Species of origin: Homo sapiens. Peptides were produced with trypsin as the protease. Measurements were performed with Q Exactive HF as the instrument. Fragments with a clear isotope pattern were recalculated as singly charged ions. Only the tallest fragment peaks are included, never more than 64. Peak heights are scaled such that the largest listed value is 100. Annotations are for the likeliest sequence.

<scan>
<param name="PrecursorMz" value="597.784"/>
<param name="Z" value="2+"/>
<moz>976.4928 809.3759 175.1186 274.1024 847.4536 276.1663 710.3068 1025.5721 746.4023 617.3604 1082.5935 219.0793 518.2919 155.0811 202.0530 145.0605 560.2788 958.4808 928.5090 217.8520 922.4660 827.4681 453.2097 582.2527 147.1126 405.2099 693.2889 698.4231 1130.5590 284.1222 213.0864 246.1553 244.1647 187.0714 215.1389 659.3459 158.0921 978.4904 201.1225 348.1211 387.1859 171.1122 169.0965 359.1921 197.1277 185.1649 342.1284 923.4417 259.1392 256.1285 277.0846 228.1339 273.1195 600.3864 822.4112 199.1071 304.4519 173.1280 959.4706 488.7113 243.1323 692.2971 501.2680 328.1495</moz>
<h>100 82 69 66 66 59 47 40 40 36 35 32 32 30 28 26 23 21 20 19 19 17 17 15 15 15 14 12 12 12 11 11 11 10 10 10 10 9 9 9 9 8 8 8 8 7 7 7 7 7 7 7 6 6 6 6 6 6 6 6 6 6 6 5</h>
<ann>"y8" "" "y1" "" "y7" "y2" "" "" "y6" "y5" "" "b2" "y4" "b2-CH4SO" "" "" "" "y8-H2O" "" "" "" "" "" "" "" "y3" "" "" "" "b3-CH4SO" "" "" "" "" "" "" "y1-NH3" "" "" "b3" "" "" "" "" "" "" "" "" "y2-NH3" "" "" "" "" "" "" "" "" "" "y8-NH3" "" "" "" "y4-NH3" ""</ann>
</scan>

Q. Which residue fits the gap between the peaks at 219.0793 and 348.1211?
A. Gap: 129.0418 | Match: glutamate (E) | Residue mass: 129.0426

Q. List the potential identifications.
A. AM(+15.99)ETEVLETR, fairly confident, 90%

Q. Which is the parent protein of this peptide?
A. Cleavage stimulation factor subunit 2 tau variant (CSTF2T, Q9H0L4), residues 422 to 431.

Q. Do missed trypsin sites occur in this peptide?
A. It has none.

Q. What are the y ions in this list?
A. y1, y2, y3, y4, y5, y6, y7 and y8.

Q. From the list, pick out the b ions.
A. b2 and b3.